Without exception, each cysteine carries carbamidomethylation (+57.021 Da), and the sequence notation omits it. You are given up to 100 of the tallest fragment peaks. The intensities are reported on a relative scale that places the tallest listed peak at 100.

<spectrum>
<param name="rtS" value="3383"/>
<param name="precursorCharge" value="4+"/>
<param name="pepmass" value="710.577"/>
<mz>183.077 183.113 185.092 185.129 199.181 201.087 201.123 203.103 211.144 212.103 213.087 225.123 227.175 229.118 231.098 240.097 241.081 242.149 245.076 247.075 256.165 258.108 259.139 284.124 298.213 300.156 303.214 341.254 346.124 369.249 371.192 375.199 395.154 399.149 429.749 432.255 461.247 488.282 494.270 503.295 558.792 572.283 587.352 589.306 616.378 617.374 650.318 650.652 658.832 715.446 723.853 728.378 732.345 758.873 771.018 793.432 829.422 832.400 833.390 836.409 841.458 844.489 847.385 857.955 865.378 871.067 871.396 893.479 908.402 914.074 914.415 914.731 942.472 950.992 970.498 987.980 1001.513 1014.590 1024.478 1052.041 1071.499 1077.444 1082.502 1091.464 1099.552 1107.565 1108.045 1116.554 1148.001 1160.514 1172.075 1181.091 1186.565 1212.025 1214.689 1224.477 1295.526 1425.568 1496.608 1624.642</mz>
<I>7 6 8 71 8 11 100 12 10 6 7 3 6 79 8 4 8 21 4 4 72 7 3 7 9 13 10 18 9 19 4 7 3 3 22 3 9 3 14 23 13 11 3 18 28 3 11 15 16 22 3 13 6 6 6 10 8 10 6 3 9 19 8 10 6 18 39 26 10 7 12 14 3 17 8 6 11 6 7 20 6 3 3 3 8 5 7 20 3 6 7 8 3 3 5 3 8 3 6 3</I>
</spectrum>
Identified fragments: y4 461.247, y5 +Q 589.306, y7^2 +LR 429.749, y8^2 +E 494.270, y9^2 +E 558.792, y11^2 +AE 658.832, y13^2 +AE 758.873, y14^2 +F 832.400, y16^3 +ER 650.318, y18^3 +MD 732.345, y21^3 +TED 847.385, y22^3 +A 871.067, y23^3 +E 914.074, b2 +VE 229.118, b3 +A 300.156, y2-NH3 259.139, y5-NH3 572.283, y6-NH3 728.378, y7-NH3 841.458, y8-NH3 970.498, y9-NH3 1099.552, a2 201.123, int(TED) 346.124, y16^3 isotope 650.652, y22^3 isotope 871.396, y23^3 isotope 914.415
Interpretation: VEATEDMDERFAEAEEELRQANTR - 99%
Modified residues: none | Elemental formula: C115H183N35O47S | Calculated monoisotopic mass: 2838.2726 Da | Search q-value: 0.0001 | Species: Leishmania mexicana | Observed mass: 2838.279 Da | Residues whose order the peaks leave open: T4-D6, M7-D8, E9-R10, A12-E13, A14-E15, L18-R19, A21-R24
Likely also present: LAAILQETTDAESQRAEAVEVLAERK/4 at m/z 711.13, with b2 185.129, b3 256.165, y2 303.214, b4 369.249, y3 432.255, y4 503.295, y5 616.378, y6 715.446, y7 844.489, y9 1014.590

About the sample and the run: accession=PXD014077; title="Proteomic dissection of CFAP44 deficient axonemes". Sample source (organism): Leishmania mexicana MHOM/GT/2001/U1103. Conditions of this sample: strain: MHOM/GT/2001/U1103 Cas9 T7; material: flagellar skeletons (axonemes) of promastigotes; genotype: parental (Cas9 T7); extract: detergent- and salt-insoluble flagellar skeleton fraction. Protease for the digest: trypsin. Fragment spectra were generated by HCD and measured on Q Exactive.